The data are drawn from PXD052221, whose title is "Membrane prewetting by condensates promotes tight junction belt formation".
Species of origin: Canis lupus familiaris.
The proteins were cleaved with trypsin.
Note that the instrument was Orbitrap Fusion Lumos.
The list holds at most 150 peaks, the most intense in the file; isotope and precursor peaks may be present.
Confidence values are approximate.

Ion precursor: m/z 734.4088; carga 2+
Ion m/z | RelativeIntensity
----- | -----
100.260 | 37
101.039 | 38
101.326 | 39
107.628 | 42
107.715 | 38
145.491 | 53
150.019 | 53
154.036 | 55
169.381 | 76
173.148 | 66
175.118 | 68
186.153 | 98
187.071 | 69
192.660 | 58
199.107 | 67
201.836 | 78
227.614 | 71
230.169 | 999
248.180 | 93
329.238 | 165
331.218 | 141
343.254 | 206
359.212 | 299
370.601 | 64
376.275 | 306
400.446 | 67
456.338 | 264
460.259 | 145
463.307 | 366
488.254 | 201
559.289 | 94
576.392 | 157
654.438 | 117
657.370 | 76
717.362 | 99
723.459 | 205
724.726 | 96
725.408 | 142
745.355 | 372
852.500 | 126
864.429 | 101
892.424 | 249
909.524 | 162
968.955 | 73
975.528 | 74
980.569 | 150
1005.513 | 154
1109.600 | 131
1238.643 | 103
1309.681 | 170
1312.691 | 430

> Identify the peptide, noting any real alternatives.
  (tmt)-EEAGEFLSK(tmt), 0.99

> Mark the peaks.
GE internal at 187.071 | intact tag at 230.169 | a1+ at 331.218 | b1+ at 359.212 | y1+ at 376.275 | a2+ at 460.259 | y2+ at 463.307 | b2+ at 488.254 | b3+ at 559.289 | y3+ at 576.392 | a5+ at 717.362 | y4+ at 723.459 | parent-H2O++ at 725.408 | b5+ at 745.355 | y5+ at 852.500 | a6+ at 864.429 | b6+ at 892.424 | y6+ at 909.524 | y7+ at 980.569 | b7+ at 1005.513 | y8+ at 1109.600